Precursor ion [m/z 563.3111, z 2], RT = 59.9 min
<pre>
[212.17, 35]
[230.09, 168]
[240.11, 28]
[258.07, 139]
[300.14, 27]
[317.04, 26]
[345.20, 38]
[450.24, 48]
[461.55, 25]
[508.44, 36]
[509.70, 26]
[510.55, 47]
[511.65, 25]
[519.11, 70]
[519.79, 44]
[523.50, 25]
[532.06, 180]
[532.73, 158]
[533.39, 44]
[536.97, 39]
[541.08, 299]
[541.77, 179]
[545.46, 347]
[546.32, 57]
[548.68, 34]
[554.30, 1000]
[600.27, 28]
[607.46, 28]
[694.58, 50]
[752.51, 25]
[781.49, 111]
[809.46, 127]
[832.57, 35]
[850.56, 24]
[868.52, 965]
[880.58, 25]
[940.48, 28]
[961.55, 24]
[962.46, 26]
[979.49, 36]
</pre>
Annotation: 508.44 (y4), 607.46 (y5 +V), 694.58 (y6 +S), 868.52 (y8 +SS), 258.07 (b2 +[+57.0215]-SL), 519.11 (b5 +SSS), 880.58 (b8 +VYV), 979.49 (b9 +V), 850.56 (y8-H2O), 240.11 (b2-H2O), 600.27 (b6-H2O), 961.55 (b9-H2O), 230.09 (a2), 781.49 (y7 or b7), 554.30 (precursor-H2O++)
Ranked matches: {"[+57.0215]-SLSSSVYVVK": "30%"}
Precursor neutral mass: 1124.608 Da

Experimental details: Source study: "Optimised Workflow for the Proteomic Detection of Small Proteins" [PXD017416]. The sample was prepared from Bacillus subtilis subsp. subtilis str. 168. Experimental condition: strain: 168 trp+; material: cells; extract: Lys-C digest; method: LTQ Orbitrap Elite, CID. These are CID spectra. Fragment tolerance: 0.5 m/z.